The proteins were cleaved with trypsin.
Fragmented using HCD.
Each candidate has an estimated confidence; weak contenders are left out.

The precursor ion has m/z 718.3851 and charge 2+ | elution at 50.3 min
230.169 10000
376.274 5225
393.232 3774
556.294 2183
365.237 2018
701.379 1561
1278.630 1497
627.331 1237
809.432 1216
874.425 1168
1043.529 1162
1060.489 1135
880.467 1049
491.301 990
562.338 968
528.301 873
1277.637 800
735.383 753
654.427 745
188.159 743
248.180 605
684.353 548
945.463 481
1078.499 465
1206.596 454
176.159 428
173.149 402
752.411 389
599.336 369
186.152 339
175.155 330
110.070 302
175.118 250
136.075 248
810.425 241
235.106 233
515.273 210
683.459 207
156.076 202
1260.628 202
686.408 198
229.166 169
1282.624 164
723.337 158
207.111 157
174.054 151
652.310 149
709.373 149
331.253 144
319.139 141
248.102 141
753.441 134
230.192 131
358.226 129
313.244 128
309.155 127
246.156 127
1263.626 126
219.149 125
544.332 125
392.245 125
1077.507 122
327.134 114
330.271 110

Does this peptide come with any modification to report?
Yes. Present: a TMT 6/10/11-plex tag on the N-terminus, oxidation to kynurenine on W5 and a TMT 6/10/11-plex tag on K8.

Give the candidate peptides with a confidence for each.
- (tmt)-YYAGW(kyn)ADK(tmt): good

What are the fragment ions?
376.274 y1+ | 491.301 y2+ | 562.338 y3+ | 752.411 y4+ | 809.432 y5+ | 880.467 y6+ | 1043.529 y7+ | 393.232 b1+ | 556.294 b2+ | 627.331 b3+ | 684.353 b4+ | 874.425 b5+ | 945.463 b6+ | 1060.489 b7+ | 544.332 y3-H2O+ | 735.383 y4-NH3+ | 365.237 a1+ | 528.301 a2+ | 599.336 a3+ | 709.373 prec-H2O++ | 207.111 int. YA-CO | 235.106 int. YA | 248.102 int. GW(kyn) | 319.139 int. AGW(kyn) | 136.075 Imm-Y | 230.169 cleaved tag

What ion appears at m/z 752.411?
Identity of m/z 752.411: y4+ - the last 4 residues (WADK), charge 1+.

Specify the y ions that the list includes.
y1, y2, y3, y4, y5, y6 and y7.

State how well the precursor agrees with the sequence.
m/z (calc) = 718.3847; error = +0.5 ppm.